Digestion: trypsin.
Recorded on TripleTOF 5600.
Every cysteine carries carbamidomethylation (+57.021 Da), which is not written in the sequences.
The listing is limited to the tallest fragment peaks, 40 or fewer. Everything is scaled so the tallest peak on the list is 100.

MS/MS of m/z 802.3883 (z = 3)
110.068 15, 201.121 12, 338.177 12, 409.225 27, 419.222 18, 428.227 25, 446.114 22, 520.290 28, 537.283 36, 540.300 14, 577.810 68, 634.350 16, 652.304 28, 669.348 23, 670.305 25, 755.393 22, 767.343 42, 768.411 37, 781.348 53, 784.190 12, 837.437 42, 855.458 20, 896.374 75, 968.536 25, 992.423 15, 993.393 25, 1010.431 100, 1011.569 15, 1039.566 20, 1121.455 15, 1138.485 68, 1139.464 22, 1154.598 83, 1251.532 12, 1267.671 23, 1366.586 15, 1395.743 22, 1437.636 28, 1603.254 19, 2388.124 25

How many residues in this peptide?
Residues: 20.

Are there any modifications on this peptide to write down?
None to report.

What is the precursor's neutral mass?
It is 2404.143 Da, since (m/z − 1.00728) × 3 gives that value.

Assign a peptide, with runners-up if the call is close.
{"HRVFEVSLADLQNDEDQAYR": "secure, 99%"}

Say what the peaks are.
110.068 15 imm H, 201.121 12 ?, 338.177 12 y2, 409.225 27 y3, 419.222 18 b7-H2O(2+), 428.227 25 b7(2+), 446.114 22 ?, 520.290 28 b9(2+), 537.283 36 y4, 540.300 14 b4, 577.810 68 b10(2+), 634.350 16 b11(2+), 652.304 28 y5, 669.348 23 b5, 670.305 25 ?, 755.393 22 b13(2+), 767.343 42 y13-NH3(2+), 768.411 37 b6, 781.348 53 y6, 784.190 12 ?, 837.437 42 b7-H2O, 855.458 20 b7, 896.374 75 y7, 968.536 25 b8, 992.423 15 y8-H2O, 993.393 25 y8-NH3, 1010.431 100 y8, 1011.569 15 a9, 1039.566 20 b9, 1121.455 15 y9-NH3, 1138.485 68 y9, 1139.464 22 ?, 1154.598 83 b10, 1251.532 12 ?, 1267.671 23 b11, 1366.586 15 y11, 1395.743 22 b12, 1437.636 28 y12, 1603.254 19 ?, 2388.124 25 ?

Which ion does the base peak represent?
At m/z 1010.431: y8, corresponding to the last 8 residues (NDEDQAYR), charge 1+.

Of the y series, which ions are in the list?
y2, y3, y4, y5, y6, y7, y8, y9, y11 and y12.

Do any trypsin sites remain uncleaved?
1 left uncut: after R2.